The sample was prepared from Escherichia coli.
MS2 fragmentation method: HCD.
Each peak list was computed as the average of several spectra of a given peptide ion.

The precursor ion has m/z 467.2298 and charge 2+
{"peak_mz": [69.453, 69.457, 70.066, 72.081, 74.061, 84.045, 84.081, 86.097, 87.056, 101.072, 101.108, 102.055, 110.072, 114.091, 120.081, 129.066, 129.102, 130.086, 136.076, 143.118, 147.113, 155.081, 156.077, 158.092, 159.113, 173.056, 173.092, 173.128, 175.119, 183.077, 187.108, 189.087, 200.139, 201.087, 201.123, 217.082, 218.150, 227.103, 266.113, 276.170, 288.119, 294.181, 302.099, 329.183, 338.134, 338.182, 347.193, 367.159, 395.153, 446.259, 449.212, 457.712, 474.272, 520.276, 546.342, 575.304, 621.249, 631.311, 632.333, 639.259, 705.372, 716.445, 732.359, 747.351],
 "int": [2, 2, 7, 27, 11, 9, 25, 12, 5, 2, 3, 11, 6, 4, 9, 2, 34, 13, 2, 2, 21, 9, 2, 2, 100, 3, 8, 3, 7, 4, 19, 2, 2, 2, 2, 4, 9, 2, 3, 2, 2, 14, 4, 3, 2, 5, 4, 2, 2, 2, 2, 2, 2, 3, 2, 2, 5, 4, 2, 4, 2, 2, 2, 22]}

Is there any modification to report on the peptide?
No, none to report.

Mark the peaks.
147.113 is y1; 218.150 is y2; 347.193 is y3; 446.259 is y4; 575.304 is y5; 747.351 is y7; 187.108 is b2; 129.102 is y1-H2O; 130.086 is y1-NH3; 200.139 is y2-H2O; 201.123 is y2-NH3; 329.183 is y3-H2O; 159.113 is a2; 173.056 is int. GD; 173.092 is int. EA-CO; 183.077 is int. EA-H2O; 201.087 is int. EA; 302.099 is int. GDE; 72.081 is Imm-V; 84.045 is Imm-E-H2O; 84.081 is Imm-K-NH3; 101.108 is Imm-K; 102.055 is Imm-E

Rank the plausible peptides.
SVGDEVEAK (firm, 99%)

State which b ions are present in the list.
b2.

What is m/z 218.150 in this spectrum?
m/z 218.150: y2, the last 2 residues (AK), charge 1+.

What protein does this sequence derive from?
Small ribosomal subunit protein bS1 (rpsA, P0AG67), residues 496 to 504.